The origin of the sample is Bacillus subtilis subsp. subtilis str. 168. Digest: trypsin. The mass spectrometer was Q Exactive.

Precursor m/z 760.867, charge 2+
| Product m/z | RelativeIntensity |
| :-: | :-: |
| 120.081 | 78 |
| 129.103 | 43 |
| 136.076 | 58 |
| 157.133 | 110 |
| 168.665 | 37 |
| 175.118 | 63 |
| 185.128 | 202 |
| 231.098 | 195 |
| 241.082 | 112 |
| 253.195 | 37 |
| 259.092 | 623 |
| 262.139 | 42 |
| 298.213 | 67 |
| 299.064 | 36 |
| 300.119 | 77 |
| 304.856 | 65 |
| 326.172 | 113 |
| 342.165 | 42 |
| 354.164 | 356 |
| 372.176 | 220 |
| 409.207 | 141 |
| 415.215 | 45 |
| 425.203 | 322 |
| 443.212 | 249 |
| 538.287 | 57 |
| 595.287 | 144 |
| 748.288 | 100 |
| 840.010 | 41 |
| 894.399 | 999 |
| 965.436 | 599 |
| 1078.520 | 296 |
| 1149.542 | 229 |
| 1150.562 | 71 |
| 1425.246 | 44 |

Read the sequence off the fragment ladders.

The precursor m/z of 760.867 at charge 2+ translates to a neutral mass of 1519.719 Da.

y ladder from the C-terminus, baseline water + proton = 19.018:
y2 262.139: +243.121 = a gap consistent with D + K, or R + S
y3 409.207: +147.068 = F
y4 595.287: +186.080 = W
y(n) 894.399: +299.112 = a gap (residues unknown)
y(n) 965.436: +71.037 = A
y(n) 1078.520: +113.084 = L/I
Going from the last y ion to the whole peptide (MH+): 442.21 = a gap (residues unknown)

b fragments, read from the N-terminus, starting with one proton (1.007):
b2 259.092: +258.085 = maybe E + E
b3 372.176: +113.084 = L/I
b4 443.212: +71.036 = A

The steps fix <gap 258.085>LALA<gap 299.112>WF<gap 243.121>, where a mass stands for residues that they leave open. L stands for leucine or isoleucine, which have the same mass.

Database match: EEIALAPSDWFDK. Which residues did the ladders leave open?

258.085 = EE (calculated 258.085)
299.112 = PSD (calculated 299.112)
243.121 = DK (calculated 243.122)
Peptide mass: 1519.719 Da (calculated).

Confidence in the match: almost certain, 99%
Peak assignments: imm. F = 120.081, y1-H2O+ = 129.103, int IA-CO = 157.133, int IA = 185.128, a2+ = 231.098, b2-H2O+ = 241.082, b2+ = 259.092, y2+ = 262.139, int IAL = 298.213, int PSD = 300.119, b3-H2O+ = 354.164, b3+ = 372.176, y3+ = 409.207, a4+ = 415.215, b4-H2O+ = 425.203, b4+ = 443.212, b5-H2O+ = 538.287, y4+ = 595.287, int PSDWFD = 748.288, y7+ = 894.399, y8+ = 965.436, y9+ = 1078.520